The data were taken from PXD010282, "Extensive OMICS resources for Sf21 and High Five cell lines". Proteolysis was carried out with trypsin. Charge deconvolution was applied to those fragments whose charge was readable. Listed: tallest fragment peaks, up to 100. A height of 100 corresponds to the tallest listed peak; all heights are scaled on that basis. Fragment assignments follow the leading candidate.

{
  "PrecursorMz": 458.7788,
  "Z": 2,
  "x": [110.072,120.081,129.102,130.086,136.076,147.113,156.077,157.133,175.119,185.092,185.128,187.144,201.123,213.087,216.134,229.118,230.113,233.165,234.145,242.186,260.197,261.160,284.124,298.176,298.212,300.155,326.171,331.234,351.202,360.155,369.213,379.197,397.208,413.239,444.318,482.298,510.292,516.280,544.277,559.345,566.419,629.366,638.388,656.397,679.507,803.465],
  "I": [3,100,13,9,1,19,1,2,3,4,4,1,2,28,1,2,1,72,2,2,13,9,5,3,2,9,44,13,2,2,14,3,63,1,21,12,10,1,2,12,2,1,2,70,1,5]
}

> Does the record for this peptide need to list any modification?
No, none to report.

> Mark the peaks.
147.113  y1
260.197  y2
331.234  y3
444.318  y4
559.345  y5
656.397  y6
803.465  y7
261.160  b2
129.102  y1-H2O
130.086  y1-NH3
242.186  y2-H2O
638.388  y6-H2O
233.165  a2
157.133  int. LA-CO
185.092  int. PD-CO
185.128  int. LA
201.123  int. DL-CO
213.087  int. PD
229.118  int. DL
298.212  int. LAI
300.155  int. DLA
326.171  int. PDL
360.155  int. FPD
397.208  int. PDLA
413.239  int. DLAI
510.292  int. PDLAI
120.081  imm F

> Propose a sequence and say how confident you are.
IFPDLAIK (prob. 99%)

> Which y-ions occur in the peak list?
y1, y2, y3, y4, y5, y6 and y7.

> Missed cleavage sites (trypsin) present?
There are none.

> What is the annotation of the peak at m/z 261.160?
The ion at m/z 261.160 is b2, corresponding to the first 2 residues (IF), charge 1+.